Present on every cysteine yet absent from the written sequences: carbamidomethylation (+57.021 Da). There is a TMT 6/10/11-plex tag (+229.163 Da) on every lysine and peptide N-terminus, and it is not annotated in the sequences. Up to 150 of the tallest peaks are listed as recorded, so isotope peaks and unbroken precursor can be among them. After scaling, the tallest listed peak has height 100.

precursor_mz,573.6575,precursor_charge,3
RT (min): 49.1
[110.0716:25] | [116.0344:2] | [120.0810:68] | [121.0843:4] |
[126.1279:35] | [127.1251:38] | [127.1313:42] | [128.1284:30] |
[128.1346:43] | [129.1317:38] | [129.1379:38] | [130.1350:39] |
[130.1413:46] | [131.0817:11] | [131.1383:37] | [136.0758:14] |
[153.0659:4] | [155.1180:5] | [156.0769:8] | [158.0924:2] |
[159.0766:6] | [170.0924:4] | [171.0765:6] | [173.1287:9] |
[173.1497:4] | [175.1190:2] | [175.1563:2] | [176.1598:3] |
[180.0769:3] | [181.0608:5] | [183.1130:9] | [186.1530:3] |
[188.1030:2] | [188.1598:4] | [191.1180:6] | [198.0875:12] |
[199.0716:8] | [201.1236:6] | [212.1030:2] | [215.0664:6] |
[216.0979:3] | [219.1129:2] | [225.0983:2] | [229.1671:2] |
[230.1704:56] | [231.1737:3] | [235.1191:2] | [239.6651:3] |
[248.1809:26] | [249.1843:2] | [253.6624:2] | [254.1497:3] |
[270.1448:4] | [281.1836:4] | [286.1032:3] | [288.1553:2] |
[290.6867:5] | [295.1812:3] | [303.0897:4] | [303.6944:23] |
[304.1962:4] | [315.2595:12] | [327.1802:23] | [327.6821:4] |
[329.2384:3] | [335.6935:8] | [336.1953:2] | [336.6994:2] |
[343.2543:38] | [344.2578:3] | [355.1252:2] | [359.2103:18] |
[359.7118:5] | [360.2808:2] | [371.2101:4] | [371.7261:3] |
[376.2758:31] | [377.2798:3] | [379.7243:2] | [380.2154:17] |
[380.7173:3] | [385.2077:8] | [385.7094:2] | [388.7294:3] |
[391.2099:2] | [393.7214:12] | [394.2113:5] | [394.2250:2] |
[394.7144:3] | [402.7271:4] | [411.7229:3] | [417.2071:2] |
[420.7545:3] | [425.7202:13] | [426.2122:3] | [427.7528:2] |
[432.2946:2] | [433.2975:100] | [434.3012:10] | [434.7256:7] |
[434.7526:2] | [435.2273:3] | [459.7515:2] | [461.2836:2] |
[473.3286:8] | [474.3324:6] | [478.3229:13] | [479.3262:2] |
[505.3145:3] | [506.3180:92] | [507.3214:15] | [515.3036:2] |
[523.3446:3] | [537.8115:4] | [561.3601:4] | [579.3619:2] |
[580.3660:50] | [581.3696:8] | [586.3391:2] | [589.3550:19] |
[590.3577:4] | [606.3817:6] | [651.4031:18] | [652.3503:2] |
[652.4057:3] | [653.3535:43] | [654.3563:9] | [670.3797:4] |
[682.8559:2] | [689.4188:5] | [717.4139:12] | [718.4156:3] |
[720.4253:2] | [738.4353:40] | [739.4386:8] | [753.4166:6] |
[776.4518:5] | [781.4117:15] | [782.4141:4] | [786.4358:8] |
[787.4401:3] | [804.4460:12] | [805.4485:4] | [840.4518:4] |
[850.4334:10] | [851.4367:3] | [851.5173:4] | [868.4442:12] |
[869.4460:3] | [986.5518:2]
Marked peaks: 376.2758 y1 +K, 433.2975 y2 +G, 580.3660 y3 +F, 290.6867 y3++, 651.4031 y4 +A, 738.4353 y5 +S, 851.5173 y6 +I, 343.2543 b1 +L, 506.3180 b2 +Y, 653.3535 b3 +M[Oxidation], 781.4117 b4 +Q, 868.4442 b5 +S, 720.4253 y5-H2O, 589.3550 b3-CH4SO, 717.4139 b4-CH4SO, 804.4460 b5-CH4SO, 850.4334 b5-H2O, 315.2595 a1, 478.3229 a2, 753.4166 a4, 840.4518 a5, 131.0817 int. SA-CO, 159.0766 int. SA, 173.1287 int. SI-CO, 183.1130 int. SI-H2O, 188.1030 int. QS-CO, 191.1180 int. AF-CO, 198.0875 int. QS-H2O, 201.1236 int. SI, 216.0979 int. QS, 219.1129 int. AF, 270.1448 int. SIS-H2O, 288.1553 int. SIS, 120.0810 imm. F, 136.0758 imm. Y, 230.1704 intact tag, 126.1279 reporter, 127.1251 reporter, 127.1313 reporter, 128.1284 reporter, 128.1346 reporter, 129.1317 reporter, 129.1379 reporter, 130.1350 reporter, 130.1413 reporter, 131.1383 reporter, 121.0843 imm. F M+1, 231.1737 intact tag M+1, 344.2578 b1 M+1, 377.2798 y1 M+1, 434.3012 y2 M+1, 479.3262 a2 M+1, 507.3214 b2 M+1, 581.3696 y3 M+1, 590.3577 b3-CH4SO M+1, 652.4057 y4 M+1, 654.3563 b3 M+1, 718.4156 b4-CH4SO M+1, 739.4386 y5 M+1, 782.4141 b4 M+1, 805.4485 b5-CH4SO M+1, 851.4367 b5-H2O M+1, 869.4460 b5 M+1
Ranked matches:
* LYM[Oxidation]QSISAFGK, probability 0.99
Mods: oxidation on M3
Elemental formula: C73[13C]8H129N15[15N]2O21S
Calculated monoisotopic mass: 1717.9479 Da
Precursor mass error: +1.6 ppm
Explained intensity: 74%
Backbone bonds with an ion: 10 of 10
Protein match: Rab GDP dissociation inhibitor (rabGDI, Q26001)
Species: Plasmodium falciparum
Order not fixed by the main ion series: none

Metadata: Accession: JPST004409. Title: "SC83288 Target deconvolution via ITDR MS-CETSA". Sample from Plasmodium falciparum. Recorded for this sample: run type: fraction series; material: live cells; treatment: SC83288 dose series and vehicle (DMSO); thermal challenge temperature: 37 °C; TMT channels: 10-point SC83288 concentration range and DMSO; fraction: 8. Peptides were produced with trypsin as the protease. Run on Q Exactive, fragmented with HCD.